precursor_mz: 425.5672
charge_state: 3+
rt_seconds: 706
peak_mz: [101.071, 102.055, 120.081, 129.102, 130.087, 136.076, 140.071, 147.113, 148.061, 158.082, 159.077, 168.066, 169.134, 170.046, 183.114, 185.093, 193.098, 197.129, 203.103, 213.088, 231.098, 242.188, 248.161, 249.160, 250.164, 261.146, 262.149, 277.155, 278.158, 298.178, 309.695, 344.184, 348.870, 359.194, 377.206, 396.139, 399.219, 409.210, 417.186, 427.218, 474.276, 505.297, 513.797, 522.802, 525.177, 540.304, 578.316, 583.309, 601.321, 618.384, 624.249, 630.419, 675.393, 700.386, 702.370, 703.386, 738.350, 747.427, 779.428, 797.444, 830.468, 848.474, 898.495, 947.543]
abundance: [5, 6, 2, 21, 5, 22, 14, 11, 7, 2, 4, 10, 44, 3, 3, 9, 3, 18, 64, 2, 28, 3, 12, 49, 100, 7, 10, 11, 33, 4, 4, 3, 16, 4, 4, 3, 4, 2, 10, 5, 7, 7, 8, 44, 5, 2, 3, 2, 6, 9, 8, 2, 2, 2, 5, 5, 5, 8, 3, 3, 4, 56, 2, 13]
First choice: TEPVTELKETK
Reliability: near certain, 99%
Precursor error: +2.5 ppm
Explained intensity: 46%
Bonds covered: 9 of 10
Protein match: CDC48 cell division cycle protein family member (MMP0176, Q6M0U2)
Residues: 160-170
Species: Methanococcus maripaludis
Measured neutral mass: 1273.680 Da
Fragment annotation:
147.113: y1
248.161: y2
377.206: y3
505.297: y4
618.384: y5
309.695: y5^2
747.427: y6
848.474: y7
947.543: y8
474.276: y8^2
522.802: y9^2
348.870: y9^3
231.098: b2
427.218: b4
898.495: b8
129.102: y1-18
130.087: y1-17
359.194: y3-18
830.468: y7-18
513.797: y9-18^2
578.316: y10-18^2
213.088: b2-18
409.210: b4-18
203.103: a2
298.178: int PVT
344.184: int TEL
540.304: int PVTEL
102.055: immonium E

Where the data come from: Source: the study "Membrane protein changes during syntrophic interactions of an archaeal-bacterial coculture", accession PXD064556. The study's record names Nitratidesulfovibrio vulgaris str. Hildenborough and Methanococcus maripaludis S2. Sample details: treatment: monoculture; material: whole cells; medium: CCMA medium, anaerobic, 37 °C; time: stationary phase. Peptides were generated by digestion with trypsin. Acquisition: HCD on Orbitrap Exploris 480.